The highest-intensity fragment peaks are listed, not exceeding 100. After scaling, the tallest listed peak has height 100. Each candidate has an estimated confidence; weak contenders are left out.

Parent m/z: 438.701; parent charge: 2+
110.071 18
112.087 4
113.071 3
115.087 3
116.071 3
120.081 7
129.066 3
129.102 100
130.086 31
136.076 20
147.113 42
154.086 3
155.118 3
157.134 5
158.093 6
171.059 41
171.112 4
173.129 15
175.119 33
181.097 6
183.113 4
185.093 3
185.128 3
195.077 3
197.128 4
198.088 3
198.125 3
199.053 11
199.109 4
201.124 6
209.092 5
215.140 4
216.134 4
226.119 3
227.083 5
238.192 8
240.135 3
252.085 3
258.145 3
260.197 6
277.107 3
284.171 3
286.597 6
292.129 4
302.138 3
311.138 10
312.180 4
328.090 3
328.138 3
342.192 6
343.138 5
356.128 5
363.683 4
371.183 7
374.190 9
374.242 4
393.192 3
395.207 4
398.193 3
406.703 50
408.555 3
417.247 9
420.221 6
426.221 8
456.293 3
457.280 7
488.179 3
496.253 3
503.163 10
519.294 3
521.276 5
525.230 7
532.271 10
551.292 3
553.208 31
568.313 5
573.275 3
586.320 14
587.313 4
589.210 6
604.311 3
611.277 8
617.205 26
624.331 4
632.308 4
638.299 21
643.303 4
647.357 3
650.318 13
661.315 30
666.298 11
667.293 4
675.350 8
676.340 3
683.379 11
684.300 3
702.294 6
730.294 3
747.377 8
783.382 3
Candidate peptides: unknown

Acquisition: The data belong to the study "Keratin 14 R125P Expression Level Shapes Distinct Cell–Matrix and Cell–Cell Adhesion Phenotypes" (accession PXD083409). The sample was taken from Homo sapiens. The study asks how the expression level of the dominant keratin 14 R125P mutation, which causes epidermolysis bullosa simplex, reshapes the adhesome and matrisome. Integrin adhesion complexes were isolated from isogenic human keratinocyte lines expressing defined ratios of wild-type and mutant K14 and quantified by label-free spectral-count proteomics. The sample: material: integrin adhesion complexes from keratinocytes; time: 72 h culture; extract: DTBP-crosslinked integrin adhesion complex isolation, in-gel trypsin digestion. Protease: trypsin. Instrument | Q Exactive HF.